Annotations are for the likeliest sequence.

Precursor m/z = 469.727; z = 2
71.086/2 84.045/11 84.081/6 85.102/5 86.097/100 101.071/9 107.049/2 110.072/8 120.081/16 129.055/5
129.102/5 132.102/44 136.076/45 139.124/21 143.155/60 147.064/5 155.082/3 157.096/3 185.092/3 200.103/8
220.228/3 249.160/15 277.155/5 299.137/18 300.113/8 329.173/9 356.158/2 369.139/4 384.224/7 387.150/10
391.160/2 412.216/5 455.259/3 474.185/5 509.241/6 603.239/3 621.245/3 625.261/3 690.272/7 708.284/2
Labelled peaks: 132.102 [y1 +L]; 185.092 [b2 +SP]; 387.150 [b4 +SD]; 474.185 [b5 +S]; 708.284 [b7 +FS]; 369.139 [b4-H2O]; 603.239 [b6-H2O]; 690.272 [b7-H2O]; 157.096 [a2]; 86.097 [imm. L/I]; 120.081 [imm. F]
First choice: SPSDSFSVL - 99%
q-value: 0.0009; From protein: Intermembrane lipid transfer protein VPS13A (VPS13A, Q96RL7); Location: 1891-1899; Precursor neutral mass: 937.439 Da; Stretches of unproven order: S1-P2, S3-D4, F6-S7

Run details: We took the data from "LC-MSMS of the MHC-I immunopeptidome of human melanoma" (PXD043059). The sample derives from Homo sapiens. Recorded for this sample: extract: MHC class I immunoprecipitated peptides. The spectra come from peptides that were not subjected to protease digestion. Acquired on orbitrap.